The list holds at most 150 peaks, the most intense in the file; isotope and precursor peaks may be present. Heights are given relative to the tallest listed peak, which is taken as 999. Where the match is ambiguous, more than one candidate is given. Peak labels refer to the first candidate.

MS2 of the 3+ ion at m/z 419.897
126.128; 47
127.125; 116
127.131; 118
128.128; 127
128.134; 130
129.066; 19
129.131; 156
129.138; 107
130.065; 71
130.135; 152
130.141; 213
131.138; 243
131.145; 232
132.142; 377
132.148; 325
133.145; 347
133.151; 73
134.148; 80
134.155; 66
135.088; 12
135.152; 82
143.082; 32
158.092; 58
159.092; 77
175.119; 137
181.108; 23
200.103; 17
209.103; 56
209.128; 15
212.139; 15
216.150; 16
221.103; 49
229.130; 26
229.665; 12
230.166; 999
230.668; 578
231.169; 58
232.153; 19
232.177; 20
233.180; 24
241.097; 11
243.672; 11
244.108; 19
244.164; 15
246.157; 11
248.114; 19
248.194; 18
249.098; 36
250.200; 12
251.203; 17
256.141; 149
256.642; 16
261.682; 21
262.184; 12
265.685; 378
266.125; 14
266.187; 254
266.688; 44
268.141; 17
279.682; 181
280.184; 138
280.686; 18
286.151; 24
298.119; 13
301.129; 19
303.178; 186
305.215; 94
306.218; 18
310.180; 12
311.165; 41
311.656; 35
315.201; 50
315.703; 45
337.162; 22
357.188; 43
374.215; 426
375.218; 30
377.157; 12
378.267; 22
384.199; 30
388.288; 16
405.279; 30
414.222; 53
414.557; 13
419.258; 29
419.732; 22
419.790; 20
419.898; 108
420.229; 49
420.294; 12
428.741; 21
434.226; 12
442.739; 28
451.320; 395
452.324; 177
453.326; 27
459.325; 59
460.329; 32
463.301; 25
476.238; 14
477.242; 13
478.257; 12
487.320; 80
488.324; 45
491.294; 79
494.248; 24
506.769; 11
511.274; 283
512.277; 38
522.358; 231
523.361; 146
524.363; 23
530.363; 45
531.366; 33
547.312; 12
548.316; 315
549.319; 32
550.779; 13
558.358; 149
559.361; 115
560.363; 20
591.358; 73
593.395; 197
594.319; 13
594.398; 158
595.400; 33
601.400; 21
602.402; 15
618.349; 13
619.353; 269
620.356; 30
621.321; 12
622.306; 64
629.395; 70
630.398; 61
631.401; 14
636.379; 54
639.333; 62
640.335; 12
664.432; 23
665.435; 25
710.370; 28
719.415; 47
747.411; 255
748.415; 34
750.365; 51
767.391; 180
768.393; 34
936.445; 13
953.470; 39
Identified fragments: 374.22: y4, 132.14: reporter ion, 133.15: reporter ion, 132.15: reporter ion, 548.32: b2, 511.27: y5, 619.35: b3, 747.41: b4, 131.14: reporter ion, 131.15: reporter ion, 130.14: reporter ion, 303.18: y3, 767.39: y8, 129.13: reporter ion, 130.14: reporter ion, 256.14: y5^2+, 175.12: y1, 128.13: reporter ion, 128.13: reporter ion, 127.13: reporter ion, 127.13: reporter ion, 419.90: p^3+, 129.14: reporter ion, 305.22: cleaved tag, 135.15: reporter ion, 134.15: reporter ion, 491.29: b1, 159.09: immonium W, 591.36: a3, 133.15: reporter ion, 134.16: reporter ion, 622.31: y6-NH3, 639.33: y6, 158.09: y1-NH3, 209.10: internal HA, 414.22: p-NH3^3+, 750.37: y8-NH3, 420.23: p^3+ iso1, 126.13: reporter ion, 719.42: a4, 357.19: y4-NH3, 512.28: y5 iso1, 311.66: y6-NH3^2+, 768.39: y8 iso1, 748.42: b4 iso1, 549.32: b2 iso1, 620.36: b3 iso1, 384.20: y8^2+, 375.22: y4 iso1, 442.74: b5^2+, 710.37: y7, 229.13: y2-NH3, 463.30: a1, 286.15: y3-NH3, 494.25: y5-NH3, 181.11: internal HA-CO, 337.16: internal AQH, 129.07: internal GA, 306.22: cleaved tag iso1, 200.10: internal AQ, 256.64: y5^2+ iso1, 266.13: internal QH, 414.56: p-NH3^3+ iso1, 478.26: b6^2+, 434.23: b5-NH3^2+, 640.34: y6 iso1, 506.77: b7^2+, 246.16: y2
Peptide matches:
1) [TMTpro]-WGAQHAGAR [near certain]
Chemical formula: C49[13C]7H85N17[15N]2O14; Intensity explained: 53%; Bond coverage: 8 of 8; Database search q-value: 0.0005; Observed mass: 1256.669 Da

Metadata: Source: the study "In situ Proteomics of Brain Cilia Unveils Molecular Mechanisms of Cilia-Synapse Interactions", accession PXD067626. The sample was taken from Mus musculus. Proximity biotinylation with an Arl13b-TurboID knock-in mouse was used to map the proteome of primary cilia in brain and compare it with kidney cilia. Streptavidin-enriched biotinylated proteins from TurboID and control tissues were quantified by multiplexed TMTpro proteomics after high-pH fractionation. The sample: extract: streptavidin-enriched biotinylated proteins; fraction: fraction 9. Enzyme used for proteolysis: trypsin. Fragmentation | HCD.